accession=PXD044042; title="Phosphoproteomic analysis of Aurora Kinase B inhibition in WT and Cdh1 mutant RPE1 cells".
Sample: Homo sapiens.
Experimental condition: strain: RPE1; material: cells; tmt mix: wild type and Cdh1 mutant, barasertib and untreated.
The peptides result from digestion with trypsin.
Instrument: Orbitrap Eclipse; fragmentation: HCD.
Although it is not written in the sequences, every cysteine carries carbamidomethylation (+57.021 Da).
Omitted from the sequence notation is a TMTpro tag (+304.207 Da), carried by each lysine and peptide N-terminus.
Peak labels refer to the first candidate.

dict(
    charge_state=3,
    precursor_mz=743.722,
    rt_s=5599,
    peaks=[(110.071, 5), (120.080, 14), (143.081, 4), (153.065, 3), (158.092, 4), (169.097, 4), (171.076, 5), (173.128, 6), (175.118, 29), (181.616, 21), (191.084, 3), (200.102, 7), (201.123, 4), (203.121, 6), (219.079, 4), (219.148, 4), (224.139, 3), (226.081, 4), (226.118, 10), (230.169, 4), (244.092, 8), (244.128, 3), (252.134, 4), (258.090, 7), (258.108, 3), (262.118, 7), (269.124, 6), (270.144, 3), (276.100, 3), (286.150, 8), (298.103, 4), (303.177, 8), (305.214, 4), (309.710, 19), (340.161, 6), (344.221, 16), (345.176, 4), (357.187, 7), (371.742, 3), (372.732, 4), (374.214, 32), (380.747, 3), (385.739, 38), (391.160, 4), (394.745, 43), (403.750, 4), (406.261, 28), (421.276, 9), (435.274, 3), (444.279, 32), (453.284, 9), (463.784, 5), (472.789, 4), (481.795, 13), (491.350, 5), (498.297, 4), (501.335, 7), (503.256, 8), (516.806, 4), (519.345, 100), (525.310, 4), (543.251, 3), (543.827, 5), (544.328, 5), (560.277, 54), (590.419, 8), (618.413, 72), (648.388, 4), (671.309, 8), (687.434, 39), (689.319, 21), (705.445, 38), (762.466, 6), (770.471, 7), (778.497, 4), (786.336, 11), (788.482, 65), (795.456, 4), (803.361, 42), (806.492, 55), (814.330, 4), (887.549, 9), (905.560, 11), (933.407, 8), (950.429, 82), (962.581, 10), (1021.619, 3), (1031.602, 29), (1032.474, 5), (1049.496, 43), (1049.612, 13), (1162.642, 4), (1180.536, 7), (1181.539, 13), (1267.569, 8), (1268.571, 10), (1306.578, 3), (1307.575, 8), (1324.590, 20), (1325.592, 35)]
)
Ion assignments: 175.118 = y_1; 303.177 = y_2; 374.214 = y_3; 503.256 = y_4; 252.134 = y_4++; 560.277 = y_5; 689.319 = y_6; 803.361 = y_7; 950.429 = y_8; 1049.496 = y_9; 1180.536 = y_10; 1267.569 = y_11; 1324.590 = y_12; 406.261 = b_1; 519.345 = b_2; 618.413 = b_3; 705.445 = b_4; 806.492 = b_5; 905.560 = b_6; 962.581 = b_7; 1049.612 = b_8; 158.092 = y_1-NH3; 286.150 = y_2-NH3; 357.187 = y_3-NH3; 543.251 = y_5-NH3; 671.309 = y_6-H2O; 786.336 = y_7-NH3; 933.407 = y_8-NH3; 1032.474 = y_9-NH3; 1306.578 = y_12-H2O; 1307.575 = y_12-NH3; 501.335 = b_2-H2O; 687.434 = b_4-H2O; 788.482 = b_5-H2O; 887.549 = b_6-H2O; 1031.602 = b_8-H2O; 1162.642 = b_9-H2O; 491.350 = a_2; 590.419 = a_3; 778.497 = a_5; 1021.619 = a_8; 173.128 = internal TV-CO; 191.084 = internal SM-CO; 200.102 = internal AQ; 201.123 = internal TV; 219.079 = internal SM; 226.081 = internal NE-H2O; 226.118 = internal VGS-H2O; 244.092 = internal NE; 244.128 = internal VGS; 258.090 = internal GSM-H2O; 258.108 = internal GEA; 262.118 = internal FN; 276.100 = internal GSM; 345.176 = internal STVG; 391.160 = internal FNE; 120.080 = imm. F; 305.214 = tag ion; 1268.571 = y_11 M+1
Suggested sequence: TLVSTVGSMVFNEGEAQR
Reliability: 0.99
PTMs: only the fixed ones; Molecular formula: C89[13C]7H158N24[15N]2O32S; Monoisotopic mass: 2228.1432 Da; Bond coverage: 17 of 17; From protein: Ribosome-binding protein 1 (RRBP1, Q9P2E9); Protein positions: 652-669; Protein's organism: Homo sapiens; Residues the ladder does not order: none